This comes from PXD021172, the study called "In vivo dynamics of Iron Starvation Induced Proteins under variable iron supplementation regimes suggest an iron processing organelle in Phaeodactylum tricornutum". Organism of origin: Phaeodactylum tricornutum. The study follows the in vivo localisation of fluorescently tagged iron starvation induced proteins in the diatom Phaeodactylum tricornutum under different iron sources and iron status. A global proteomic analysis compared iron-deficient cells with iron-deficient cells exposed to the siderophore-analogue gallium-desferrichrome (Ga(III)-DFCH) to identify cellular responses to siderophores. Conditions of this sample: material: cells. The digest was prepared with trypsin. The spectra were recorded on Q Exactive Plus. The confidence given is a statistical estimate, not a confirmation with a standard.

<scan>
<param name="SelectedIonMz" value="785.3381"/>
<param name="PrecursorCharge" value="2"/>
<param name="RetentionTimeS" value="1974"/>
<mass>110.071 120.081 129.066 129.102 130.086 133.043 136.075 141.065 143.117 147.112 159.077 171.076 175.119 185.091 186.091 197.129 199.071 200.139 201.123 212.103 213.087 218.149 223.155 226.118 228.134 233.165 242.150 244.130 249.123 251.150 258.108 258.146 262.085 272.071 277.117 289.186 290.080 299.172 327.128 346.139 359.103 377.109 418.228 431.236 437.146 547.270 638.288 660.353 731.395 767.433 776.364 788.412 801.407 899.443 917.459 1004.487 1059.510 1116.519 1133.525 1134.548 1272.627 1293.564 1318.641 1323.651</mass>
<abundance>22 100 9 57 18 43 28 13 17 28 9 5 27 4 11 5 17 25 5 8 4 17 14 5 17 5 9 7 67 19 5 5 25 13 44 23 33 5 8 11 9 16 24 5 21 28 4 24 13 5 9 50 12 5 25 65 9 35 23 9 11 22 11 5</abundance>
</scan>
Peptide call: FEC(+57.02)ESEGAIEEAAK
Chance of being right: 99%
Other contenders: -
PTMs: carbamidomethylation on C3
Mass error: -3.1 ppm
Bond coverage: 12 of 13
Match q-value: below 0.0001
Source protein: Porphobilinogen deaminase, chloroplastic (PTTT1_LOCUS54484, A0A8J9TGU4)
Position in protein: 281-294
Organism: Phaeodactylum tricornutum
Assigned peaks:
  120.081 imm. F
  249.123 a2
  1004.487 y10
  129.102 y1-H2O
  788.412 y8
  277.117 b2
  133.043 imm. C(cam)
  290.080 EC(+57.02) internal
  547.270 y5
  147.112 y1
  262.085 EC(+57.02)-CO internal
  917.459 y9
  200.139 y2-H2O
  418.228 y4
  660.353 y6
  1133.525 y11
  289.186 y3
  1293.564 y12
  437.146 b3
  130.086 y1-NH3
  218.149 y2
  377.109 C(+57.02)ES internal
  731.395 y7
  272.071 EC(+57.02)-H2O internal
  242.150 GAI internal
  129.066 GA internal
  359.103 C(+57.02)ES-H2O internal
  201.123 y2-NH3
  899.443 y9-H2O
  258.108 EGA internal